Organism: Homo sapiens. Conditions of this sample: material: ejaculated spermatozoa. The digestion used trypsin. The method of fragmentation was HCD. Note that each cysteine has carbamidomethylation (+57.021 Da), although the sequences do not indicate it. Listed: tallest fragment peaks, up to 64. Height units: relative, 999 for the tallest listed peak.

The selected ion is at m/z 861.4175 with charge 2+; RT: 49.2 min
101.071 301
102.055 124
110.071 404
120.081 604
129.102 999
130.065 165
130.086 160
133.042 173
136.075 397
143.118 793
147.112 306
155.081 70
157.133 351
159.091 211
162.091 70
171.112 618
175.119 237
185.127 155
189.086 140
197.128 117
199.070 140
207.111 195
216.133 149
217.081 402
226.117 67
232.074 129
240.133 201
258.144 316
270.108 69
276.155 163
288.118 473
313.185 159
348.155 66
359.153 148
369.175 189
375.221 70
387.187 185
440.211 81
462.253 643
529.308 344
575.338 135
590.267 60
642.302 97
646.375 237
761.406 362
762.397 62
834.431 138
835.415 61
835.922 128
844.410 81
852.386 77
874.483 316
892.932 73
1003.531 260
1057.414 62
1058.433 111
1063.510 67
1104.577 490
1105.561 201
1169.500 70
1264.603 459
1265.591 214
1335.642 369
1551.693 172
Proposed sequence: AVSEACTEIDAISVEK (0.99)
Formula: C71H120N18O29S
Calculated monoisotopic mass: 1720.8189 Da
Precursor mass error: +0.9 ppm
Intensity explained: 65%
Cleavages seen: 14 of 15
Taxon: Homo sapiens
Observed mass: 1720.820 Da
Residues the ladder does not order: A1-V2
Identified fragments: 102.055 = imm E | 129.102 = y1-H2O | 130.086 = y1-NH3 | 133.042 = imm C(cam) | 143.118 = a2 | 147.112 = y1 | 157.133 = internal-AI-CO | 171.112 = b2 | 185.127 = internal-AI | 189.086 = internal-SE-CO | 199.070 = internal-SE-H2O | 217.081 = internal-SE | 232.074 = internal-AC | 240.133 = b3-H2O | 258.144 = b3 | 270.108 = internal-SEA-H2O | 276.155 = y2 | 288.118 = internal-SEA | 369.175 = b4-H2O | 375.221 = y3 | 387.187 = b4 | 440.211 = b5-H2O | 462.253 = y4 | 575.338 = y5 | 646.375 = y6 | 761.406 = y7 | 874.483 = y8 | 1003.531 = y9 | 1058.433 = b10-H2O | 1104.577 = y10 | 1264.603 = y11 | 1335.642 = y12